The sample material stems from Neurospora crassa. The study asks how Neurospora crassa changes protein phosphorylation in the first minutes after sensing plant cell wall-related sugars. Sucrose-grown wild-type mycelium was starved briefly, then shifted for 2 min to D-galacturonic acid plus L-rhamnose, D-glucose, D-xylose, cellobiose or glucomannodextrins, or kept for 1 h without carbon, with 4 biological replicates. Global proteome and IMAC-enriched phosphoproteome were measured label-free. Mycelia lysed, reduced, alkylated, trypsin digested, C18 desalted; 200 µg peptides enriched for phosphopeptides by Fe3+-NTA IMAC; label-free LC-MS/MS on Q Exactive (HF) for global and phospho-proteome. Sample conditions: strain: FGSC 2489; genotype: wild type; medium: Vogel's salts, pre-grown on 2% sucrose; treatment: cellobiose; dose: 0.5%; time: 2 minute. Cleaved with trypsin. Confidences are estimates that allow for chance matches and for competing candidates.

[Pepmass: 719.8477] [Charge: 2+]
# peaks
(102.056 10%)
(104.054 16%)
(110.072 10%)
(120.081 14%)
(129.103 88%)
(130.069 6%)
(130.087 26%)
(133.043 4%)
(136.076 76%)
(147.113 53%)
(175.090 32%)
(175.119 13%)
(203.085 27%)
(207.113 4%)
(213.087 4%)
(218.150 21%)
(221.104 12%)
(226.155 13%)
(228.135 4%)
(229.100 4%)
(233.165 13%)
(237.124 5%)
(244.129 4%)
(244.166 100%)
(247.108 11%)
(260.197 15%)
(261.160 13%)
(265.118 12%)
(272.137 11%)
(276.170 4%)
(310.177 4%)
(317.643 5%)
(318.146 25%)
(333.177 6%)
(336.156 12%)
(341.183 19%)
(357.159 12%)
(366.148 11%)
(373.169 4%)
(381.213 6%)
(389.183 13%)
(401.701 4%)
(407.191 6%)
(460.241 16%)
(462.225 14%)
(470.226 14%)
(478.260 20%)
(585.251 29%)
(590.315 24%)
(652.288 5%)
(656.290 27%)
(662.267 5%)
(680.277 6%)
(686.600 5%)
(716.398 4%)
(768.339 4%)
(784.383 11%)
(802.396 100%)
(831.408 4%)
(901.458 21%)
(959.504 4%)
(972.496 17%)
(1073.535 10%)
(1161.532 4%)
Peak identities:
ion	m/z
y7	802.396
y1-H2O	129.103
Y immonium	136.076
y1	147.113
a2	175.090
int(PDKED)	585.251
b2	203.085
int(PDKEDA)	656.290
y1-NH3	130.087
int(AYT-H2O)	318.146
y5	590.315
y2	218.150
y8	901.458
int(PDK)	341.183
y9	972.496
M immonium	104.054
int(PDKE)	470.226
int(AYT)	336.156
int(YT)	265.118
b3	366.148
y7-H2O	784.383
int(YT-H2O)	247.108
E immonium	102.056
y3	333.177
int(AYTA)	407.191
int(YT-CO)	237.124
int(DK)	244.129
y7(2+)	401.701
int(DKE)	373.169
int(PD)	213.087
Best match: MAYTAVPDKEDAK (0.99)
Modifications: none | Molecular formula: C62H99N15O22S | Calculated monoisotopic mass: 1437.6810 Da | Bonds covered: 9 of 12 | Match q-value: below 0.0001 | Protein's organism: Neurospora crassa | Measured neutral mass: 1437.681 Da